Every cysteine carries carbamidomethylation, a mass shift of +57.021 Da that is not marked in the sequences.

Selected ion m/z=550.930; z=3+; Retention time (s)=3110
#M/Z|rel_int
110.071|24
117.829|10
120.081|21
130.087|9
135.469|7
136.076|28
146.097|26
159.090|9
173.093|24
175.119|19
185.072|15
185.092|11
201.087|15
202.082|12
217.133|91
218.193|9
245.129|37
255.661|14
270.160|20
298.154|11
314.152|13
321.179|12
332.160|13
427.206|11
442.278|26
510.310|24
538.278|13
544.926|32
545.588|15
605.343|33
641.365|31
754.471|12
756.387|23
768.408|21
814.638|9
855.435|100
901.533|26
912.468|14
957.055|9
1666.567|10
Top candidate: WLEM(ox)YGVDMHVVR
Confidence: very high, 98%
Mods: oxidation on M4 | Elemental formula: C74H111N19O20S2 | Calculated mass: 1649.7694 Da | Explained intensity: 40% | Cleavages seen: 7 of 12 | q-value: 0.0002 | Species: Homo sapiens | Measured neutral mass: 1649.768 Da | Order taken from the database: W1-M4, H10-V12
Fragment annotation: y1 +R (175.119), y4 +HVV (510.310), y4++ (255.661), y5 +M (641.365), y5++ (321.179), y6 +D (756.387), y7 +V (855.435), y8 +G (912.468), y9++ +Y (538.278), p-H2O+++ (544.926), Imm-H (110.071), Imm-Y (136.076), Imm-W (159.090)

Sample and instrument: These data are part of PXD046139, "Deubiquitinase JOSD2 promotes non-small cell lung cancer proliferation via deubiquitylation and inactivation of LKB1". The specimen is from Homo sapiens. enzyme=trypsin. Fragmentation by HCD; spectra measured on Q Exactive Plus.